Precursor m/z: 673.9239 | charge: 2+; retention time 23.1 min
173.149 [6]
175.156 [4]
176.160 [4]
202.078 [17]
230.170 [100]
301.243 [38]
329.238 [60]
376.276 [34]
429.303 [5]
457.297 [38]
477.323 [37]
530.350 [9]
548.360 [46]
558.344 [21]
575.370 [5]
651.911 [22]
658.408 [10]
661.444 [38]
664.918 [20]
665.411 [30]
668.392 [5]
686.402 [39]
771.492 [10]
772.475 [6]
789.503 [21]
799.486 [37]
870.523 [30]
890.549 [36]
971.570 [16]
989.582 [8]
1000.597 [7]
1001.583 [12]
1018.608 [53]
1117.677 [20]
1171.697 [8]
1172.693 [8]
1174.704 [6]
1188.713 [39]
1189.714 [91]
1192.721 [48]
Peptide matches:
* [+229.1629]-VQTQLATK[+229.1629] (99%)
Precursor mass error: -0.2 ppm
Share of listed intensity explained: 73%
Bond coverage: 7 of 7
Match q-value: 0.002
Neutral mass: 1345.833 Da
Residues the ladder does not order: none
Fragment ions: 230.17 [whole tag], 329.24 [b1], 1018.61 [y7], 548.36 [y3], 686.40 [b4], 457.30 [b2], 301.24 [a1], 661.44 [y4], 799.49 [b5], 477.32 [y2], 890.55 [y6], 376.28 [y1], 665.41 [precursor-NH3++], 870.52 [b6], 789.50 [y5], 558.34 [b3], 664.92 [precursor-H2O++], 971.57 [b7], 1001.58 [y7-NH3], 771.49 [y5-H2O], 658.41 [a4], 530.35 [a3], 1000.60 [y7-H2O], 772.48 [y5-NH3], 429.30 [a2], 668.39 [b4-H2O]

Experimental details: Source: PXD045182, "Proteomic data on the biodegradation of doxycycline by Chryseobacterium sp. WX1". Sample source (organism): Chryseobacterium sp. P567. Recorded for this sample: strain: WX1; material: cells; time: 24 h; medium: doxycycline degradation medium. Enzyme used for proteolysis: trypsin. How were the spectra acquired? On Orbitrap Exploris 480, using HCD.